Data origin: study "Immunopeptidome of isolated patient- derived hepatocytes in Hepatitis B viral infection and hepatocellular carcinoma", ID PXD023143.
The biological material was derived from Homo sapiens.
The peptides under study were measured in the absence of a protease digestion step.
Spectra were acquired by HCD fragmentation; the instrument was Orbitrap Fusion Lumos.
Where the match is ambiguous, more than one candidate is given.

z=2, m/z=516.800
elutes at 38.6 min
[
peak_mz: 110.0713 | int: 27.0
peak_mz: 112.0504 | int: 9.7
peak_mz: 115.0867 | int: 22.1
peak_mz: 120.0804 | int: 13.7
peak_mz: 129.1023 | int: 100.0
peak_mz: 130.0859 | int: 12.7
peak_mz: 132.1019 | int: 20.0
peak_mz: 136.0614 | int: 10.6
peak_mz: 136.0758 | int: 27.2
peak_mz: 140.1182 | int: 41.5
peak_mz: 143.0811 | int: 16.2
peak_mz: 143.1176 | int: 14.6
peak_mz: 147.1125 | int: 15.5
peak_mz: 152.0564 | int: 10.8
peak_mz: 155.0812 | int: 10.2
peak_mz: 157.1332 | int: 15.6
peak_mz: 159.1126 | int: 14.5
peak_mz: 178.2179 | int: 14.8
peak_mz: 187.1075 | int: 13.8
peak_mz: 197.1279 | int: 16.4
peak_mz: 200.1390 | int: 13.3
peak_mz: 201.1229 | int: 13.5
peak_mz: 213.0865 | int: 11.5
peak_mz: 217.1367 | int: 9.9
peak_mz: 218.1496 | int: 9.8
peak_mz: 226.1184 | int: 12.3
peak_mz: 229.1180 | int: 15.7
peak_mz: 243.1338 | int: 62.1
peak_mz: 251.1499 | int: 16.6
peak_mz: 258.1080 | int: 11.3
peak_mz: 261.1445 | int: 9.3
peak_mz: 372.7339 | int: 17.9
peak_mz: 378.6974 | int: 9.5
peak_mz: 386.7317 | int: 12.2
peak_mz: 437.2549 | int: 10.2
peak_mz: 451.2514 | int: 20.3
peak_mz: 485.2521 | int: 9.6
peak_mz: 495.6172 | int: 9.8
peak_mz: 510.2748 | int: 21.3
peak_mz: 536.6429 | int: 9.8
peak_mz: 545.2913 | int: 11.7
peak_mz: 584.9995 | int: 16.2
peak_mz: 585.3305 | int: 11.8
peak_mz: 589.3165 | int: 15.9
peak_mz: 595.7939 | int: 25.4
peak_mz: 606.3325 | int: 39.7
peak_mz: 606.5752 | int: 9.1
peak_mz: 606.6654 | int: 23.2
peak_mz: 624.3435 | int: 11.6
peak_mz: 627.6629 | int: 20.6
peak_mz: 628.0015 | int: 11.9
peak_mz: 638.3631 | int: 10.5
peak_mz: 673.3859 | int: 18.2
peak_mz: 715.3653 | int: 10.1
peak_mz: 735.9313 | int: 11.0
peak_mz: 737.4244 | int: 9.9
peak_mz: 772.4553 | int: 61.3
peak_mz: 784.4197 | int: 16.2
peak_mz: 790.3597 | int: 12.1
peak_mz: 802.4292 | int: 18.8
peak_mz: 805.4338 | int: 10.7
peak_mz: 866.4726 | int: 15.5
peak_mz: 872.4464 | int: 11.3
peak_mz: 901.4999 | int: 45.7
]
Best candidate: KVKSTEVEI, 98%
Modifications: none; Molecular formula: C45H81N11O16; Matched intensity: 22%; Protein match: PWWP domain-containing DNA repair factor 3A (PWWP3A, Q2TAK8); Taxon: Homo sapiens; Order not shown by the fragments: K1-V2, K3-E6
Annotation:
- 132.1019: y1 +I
- 261.1445: y2 +E
- 805.4338: y7
- 673.3859: b6
- 772.4553: b7 +V
- 386.7317: b7 2+
- 901.4999: b8 +E
- 451.2514: b8 2+
- 243.1338: y2-H2O